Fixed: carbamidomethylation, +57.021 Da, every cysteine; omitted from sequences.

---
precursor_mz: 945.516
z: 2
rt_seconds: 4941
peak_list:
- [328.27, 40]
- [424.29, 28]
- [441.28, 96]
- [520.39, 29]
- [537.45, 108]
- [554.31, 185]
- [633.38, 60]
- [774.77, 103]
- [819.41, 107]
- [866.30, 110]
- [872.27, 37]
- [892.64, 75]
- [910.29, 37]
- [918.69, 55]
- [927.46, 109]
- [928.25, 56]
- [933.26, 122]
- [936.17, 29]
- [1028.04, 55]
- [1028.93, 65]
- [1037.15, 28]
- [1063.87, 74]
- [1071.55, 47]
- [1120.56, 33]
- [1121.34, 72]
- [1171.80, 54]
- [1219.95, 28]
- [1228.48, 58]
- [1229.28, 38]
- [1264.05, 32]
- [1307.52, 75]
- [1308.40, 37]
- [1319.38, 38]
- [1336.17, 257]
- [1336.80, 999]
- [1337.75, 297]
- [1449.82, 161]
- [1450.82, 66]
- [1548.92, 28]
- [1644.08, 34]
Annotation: 1336.80 [y12], 1449.82 [y13 +I], 1548.92 [y14 +V], 774.77 [y14++], 441.28 [b4], 554.31 [b5 +I], 1120.56 [y10-H2O], 424.29 [b4-NH3], 537.45 [b5-NH3], 633.38 [b6-H2O], 1337.75 [y12 isotope], 1450.82 [y13 isotope]
First choice: INNVIPTTVLSVDEQNK(+6)
Probability: 0.80
Other possibilities: anything else (prob. 0.20)
Precursor neutral mass: 1889.017 Da

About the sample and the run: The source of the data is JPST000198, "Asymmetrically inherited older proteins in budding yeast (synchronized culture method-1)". The sample derives from Saccharomyces cerevisiae. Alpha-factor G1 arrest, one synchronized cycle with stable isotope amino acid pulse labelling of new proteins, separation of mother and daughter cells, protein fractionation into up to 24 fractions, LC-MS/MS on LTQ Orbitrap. Experimental condition: material: mother cells; treatment: alpha-factor synchronization; time: one cell cycle after G1 release; fraction: fraction 4. The protein sample was treated with trypsin for digestion. Tandem mass spectra were obtained on LTQ Orbitrap. Fragment m/z values are accurate only to about 0.5.